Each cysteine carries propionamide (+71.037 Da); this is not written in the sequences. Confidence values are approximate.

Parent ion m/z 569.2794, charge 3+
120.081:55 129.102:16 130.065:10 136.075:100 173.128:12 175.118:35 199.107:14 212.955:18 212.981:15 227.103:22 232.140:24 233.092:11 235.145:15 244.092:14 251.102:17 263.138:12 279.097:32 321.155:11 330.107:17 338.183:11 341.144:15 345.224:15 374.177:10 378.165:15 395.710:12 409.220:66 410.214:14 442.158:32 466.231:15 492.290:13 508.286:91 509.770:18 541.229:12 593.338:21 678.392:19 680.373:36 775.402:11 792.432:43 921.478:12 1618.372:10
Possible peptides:
1. YDYVFPENGLVAYR (confidence 99%)
Monoisotopic mass: 1704.8148 Da
Backbone bonds with an ion: 11 of 13
Source protein: Phosphomannomutase 2 (PMM2, Q3SZJ9)
Order not shown by the fragments: Y1-D2, G9-L10
Assignments: [(120.081, "immonium F"), (136.075, "immonium Y"), (175.118, "y1+"), (199.107, "internal PE-CO"), (227.103, "internal PE"), (235.145, "internal YV-CO"), (244.092, "internal EN"), (251.102, "a2+"), (263.138, "internal YV"), (279.097, "b2+"), (321.155, "y2-NH3+"), (338.183, "y2+"), (341.144, "internal PEN"), (378.165, "internal DYV"), (409.220, "y3+"), (442.158, "b3+"), (508.286, "y4+"), (509.770, "y9++"), (541.229, "b4+"), (678.392, "y6+"), (775.402, "y7-NH3+"), (792.432, "y7+"), (921.478, "y8+")]

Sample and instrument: organism=Bos taurus. Sample conditions: strain: German Holstein; material: kidney cortex and medulla; medium: total mixed ration, 15% crude protein. Proteins were digested with trypsin. Note that the instrument was Q Exactive HF.